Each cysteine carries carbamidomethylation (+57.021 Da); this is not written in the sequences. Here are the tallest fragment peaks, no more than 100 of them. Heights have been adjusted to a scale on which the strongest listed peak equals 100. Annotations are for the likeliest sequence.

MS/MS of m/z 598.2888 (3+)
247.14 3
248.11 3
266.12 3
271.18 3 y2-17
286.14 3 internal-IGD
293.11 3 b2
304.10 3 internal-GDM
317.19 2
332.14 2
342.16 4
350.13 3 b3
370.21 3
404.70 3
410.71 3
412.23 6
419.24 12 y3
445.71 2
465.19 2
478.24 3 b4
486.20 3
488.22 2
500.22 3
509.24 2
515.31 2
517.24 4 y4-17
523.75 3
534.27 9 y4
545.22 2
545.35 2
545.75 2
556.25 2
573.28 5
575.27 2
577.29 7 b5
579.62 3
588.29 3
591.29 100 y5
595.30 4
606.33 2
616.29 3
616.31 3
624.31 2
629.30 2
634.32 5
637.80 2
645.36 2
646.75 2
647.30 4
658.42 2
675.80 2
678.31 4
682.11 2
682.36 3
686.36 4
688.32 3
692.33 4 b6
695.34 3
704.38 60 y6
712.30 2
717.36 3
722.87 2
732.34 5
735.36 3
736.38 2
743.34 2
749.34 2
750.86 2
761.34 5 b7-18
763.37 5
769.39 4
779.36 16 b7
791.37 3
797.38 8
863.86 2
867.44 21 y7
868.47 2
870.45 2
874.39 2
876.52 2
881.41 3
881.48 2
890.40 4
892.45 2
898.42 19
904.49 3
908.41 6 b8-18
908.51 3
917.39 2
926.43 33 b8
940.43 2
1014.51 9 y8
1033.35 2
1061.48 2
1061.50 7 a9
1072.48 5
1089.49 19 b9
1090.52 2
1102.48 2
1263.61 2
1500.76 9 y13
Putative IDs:
1. YEGKVDSFYIGDMLR (0.99)
Matched intensity: 59% | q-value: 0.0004 | Stretches of unproven order: Y1-E2, M13-R15

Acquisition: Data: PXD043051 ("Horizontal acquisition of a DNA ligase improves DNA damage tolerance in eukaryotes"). organism=Adineta vaga. Protein digestion was performed with trypsin. The mass spectrometer was timsTOF Pro.